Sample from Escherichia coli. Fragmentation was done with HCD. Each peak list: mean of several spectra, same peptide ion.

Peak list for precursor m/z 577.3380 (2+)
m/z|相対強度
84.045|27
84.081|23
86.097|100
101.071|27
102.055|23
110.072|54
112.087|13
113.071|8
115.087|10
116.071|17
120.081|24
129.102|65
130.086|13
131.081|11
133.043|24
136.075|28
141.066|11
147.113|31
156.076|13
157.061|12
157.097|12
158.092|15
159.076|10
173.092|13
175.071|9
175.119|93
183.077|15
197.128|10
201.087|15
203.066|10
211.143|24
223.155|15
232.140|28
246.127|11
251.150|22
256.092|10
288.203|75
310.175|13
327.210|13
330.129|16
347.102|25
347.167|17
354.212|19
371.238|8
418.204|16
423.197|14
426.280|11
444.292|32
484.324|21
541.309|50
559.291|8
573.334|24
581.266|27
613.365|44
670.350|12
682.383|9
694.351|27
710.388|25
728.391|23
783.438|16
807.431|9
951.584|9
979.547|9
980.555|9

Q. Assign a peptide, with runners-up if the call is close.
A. GVLRN(deam)ELPVR (confidence 0.99)

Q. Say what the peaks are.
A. imm E-H2O = 84.045; imm L/I = 86.097; imm E = 102.055; imm R-NH3 = 112.087; a2 = 129.102; b2 = 157.097; y1-NH3 = 158.092; y1 = 175.119; y3-NH3 = 354.212; y3 = 371.238; b4 = 426.280; y4 = 484.324; b5 = 541.309; y5 = 613.365; b6 = 670.350; y6-H2O = 710.388; y6 = 728.391; b7 = 783.438; b9 = 979.547; y8-NH3 = 980.555

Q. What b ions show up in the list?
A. b2, b4, b5, b6, b7 and b9.

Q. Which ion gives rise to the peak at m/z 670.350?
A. The peak at m/z 670.350 comes from b6, that is, the first 6 residues (GVLRNE), charge 1+.